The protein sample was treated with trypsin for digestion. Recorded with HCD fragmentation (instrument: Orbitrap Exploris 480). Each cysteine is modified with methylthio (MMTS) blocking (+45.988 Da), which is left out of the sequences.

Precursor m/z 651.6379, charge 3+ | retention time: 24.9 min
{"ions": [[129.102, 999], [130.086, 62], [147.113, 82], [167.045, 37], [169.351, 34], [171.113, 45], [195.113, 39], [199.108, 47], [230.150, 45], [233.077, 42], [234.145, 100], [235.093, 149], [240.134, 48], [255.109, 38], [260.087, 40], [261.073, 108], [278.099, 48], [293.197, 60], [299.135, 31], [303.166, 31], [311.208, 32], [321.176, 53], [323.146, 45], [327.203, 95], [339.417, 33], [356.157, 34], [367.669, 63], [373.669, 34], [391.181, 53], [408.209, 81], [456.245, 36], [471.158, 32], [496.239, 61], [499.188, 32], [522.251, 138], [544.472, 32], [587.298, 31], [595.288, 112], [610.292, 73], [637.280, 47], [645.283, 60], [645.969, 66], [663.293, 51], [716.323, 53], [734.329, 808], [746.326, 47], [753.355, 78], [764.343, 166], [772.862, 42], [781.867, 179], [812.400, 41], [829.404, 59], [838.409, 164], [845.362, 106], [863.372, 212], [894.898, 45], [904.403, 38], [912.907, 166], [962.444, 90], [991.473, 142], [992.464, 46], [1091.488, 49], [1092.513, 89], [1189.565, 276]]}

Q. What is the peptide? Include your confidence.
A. KCIGGGTTPTKEPDNSSSK
Estimated probability: 0.99

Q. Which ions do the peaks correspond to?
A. y1-H2O (129.102); y1-NH3 (130.086); y1 (147.113); int. IG (171.113); int. TP (199.108); int. TK (230.150); y2 (234.145); b2-H2O (260.087); b2-NH3 (261.073); b2 (278.099); y3-H2O (303.166); y3 (321.176); b7-H2O++ (323.146); int. PTK (327.203); y7++ (367.669); b8-H2O++ (373.669); b3 (391.181); y4 (408.209); int. PTKE (456.245); y9++ (496.239); y5 (522.251); y11++ (595.288); b12++ (610.292); y6 (637.280); b7-H2O (645.283); p-NH3+++ (645.969); b7 (663.293); y7 (734.329); b8-H2O (746.326); y15++ (753.355); b8 (764.343); y16-H2O++ (772.862); y16++ (781.867); y17-H2O++ (829.404); y17++ (838.409); y8-H2O (845.362); y8 (863.372); b18-H2O++ (894.898); y18++ (912.907); b10 (962.444); y9 (991.473); y10 (1092.513); y11 (1189.565)

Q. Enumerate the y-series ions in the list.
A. y1, y2, y3, y4, y5, y6, y7, y8, y9, y10, y11, y15, y16, y17 and y18.

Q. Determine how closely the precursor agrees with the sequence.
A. Calculated m/z 651.6399 implies an error of -3.1 ppm.

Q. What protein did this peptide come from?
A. dynamin GTPase (AXG93_1838s1110, A0A176WGT2), residues 706 to 724.

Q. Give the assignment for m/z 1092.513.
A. The ion y10 accounts for m/z 1092.513: the last 10 residues (TKEPDNSSSK), charge 1+.